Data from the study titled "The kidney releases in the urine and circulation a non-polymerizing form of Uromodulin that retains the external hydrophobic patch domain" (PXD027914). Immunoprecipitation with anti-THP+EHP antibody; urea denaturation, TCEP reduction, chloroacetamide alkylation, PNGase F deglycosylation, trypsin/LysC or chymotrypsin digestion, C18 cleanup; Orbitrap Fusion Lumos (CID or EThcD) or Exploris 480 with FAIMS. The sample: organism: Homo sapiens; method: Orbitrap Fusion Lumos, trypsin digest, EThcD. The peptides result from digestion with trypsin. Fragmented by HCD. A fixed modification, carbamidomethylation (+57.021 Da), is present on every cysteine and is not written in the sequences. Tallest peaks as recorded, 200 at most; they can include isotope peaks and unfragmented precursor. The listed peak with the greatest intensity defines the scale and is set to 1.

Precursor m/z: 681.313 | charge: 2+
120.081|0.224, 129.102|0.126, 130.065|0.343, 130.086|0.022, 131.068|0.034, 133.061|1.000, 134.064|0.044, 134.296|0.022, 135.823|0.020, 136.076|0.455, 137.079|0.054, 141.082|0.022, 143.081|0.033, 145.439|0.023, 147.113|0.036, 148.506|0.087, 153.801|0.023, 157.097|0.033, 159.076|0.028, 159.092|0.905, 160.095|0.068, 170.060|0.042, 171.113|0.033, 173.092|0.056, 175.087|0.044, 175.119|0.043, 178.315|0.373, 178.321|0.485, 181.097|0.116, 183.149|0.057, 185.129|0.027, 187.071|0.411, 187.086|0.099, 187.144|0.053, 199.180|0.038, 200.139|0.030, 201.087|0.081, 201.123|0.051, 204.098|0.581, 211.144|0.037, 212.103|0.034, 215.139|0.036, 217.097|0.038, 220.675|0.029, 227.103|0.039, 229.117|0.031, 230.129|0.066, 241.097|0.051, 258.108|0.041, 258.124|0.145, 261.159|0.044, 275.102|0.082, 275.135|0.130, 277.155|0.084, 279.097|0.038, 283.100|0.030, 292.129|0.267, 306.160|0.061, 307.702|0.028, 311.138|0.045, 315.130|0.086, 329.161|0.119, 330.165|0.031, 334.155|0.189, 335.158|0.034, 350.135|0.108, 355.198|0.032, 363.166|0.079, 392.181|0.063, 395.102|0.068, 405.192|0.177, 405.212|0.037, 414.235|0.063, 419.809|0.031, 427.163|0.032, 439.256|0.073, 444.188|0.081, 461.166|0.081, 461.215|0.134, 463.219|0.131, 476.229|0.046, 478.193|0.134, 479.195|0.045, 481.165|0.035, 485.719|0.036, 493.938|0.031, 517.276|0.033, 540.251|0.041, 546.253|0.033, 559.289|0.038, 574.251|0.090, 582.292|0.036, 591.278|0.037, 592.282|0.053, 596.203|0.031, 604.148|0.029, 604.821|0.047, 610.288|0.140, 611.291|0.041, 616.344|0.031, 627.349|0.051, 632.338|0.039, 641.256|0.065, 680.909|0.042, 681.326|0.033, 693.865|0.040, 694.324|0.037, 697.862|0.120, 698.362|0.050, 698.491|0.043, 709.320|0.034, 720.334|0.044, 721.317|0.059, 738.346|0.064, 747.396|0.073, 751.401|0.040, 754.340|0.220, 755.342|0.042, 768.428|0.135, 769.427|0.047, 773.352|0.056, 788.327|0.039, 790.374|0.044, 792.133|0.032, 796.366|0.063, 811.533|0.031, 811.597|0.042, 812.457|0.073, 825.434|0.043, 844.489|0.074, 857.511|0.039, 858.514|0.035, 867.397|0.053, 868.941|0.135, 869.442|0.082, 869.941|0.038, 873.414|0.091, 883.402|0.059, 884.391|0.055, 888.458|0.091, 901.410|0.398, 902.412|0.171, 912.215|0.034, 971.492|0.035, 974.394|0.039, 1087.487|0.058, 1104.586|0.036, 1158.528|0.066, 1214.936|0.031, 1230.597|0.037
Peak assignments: 133.06 = y1, 204.10 = y2, 275.14 = y3, 461.22 = y4, 292.13 = b2, 363.17 = b3, 478.19 = b4, 641.26 = b5, 754.34 = b6, 901.41 = b7, 1087.49 = b8, 1158.53 = b9, 187.07 = y2-NH3, 258.11 = y3-NH3, 444.19 = y4-NH3, 867.40 = y7-NH3, 275.10 = b2-NH3, 461.17 = b4-NH3, 883.40 = b7-H2O, 873.41 = a7, 143.08 = int. AA, 230.13 = int. WA-CO, 258.12 = int. WA, 261.16 = int. IF, 277.16 = int. YI, 279.10 = int. DY, 306.16 = int. FW-CO, 315.13 = int. QAD, 329.16 = int. WAA, 334.16 = int. FW, 350.14 = int. ADY, 392.18 = int. DYI, 405.19 = int. FWA, 463.22 = int. ADYI, 476.23 = int. FWAA, 120.08 = immonium F, 136.08 = immonium Y, 159.09 = immonium W, 134.06 = y1 isotope, 137.08 = immonium Y isotope, 160.10 = immonium W isotope, 330.17 = int. WAA isotope, 335.16 = int. FW isotope, 479.20 = b4 isotope, 755.34 = b6 isotope, 902.41 = b7 isotope
Proposed sequence: YQADYIFWAAN
Match confidence: 0.50
Other possibilities: YQADYLFWAAN (prob. 0.50)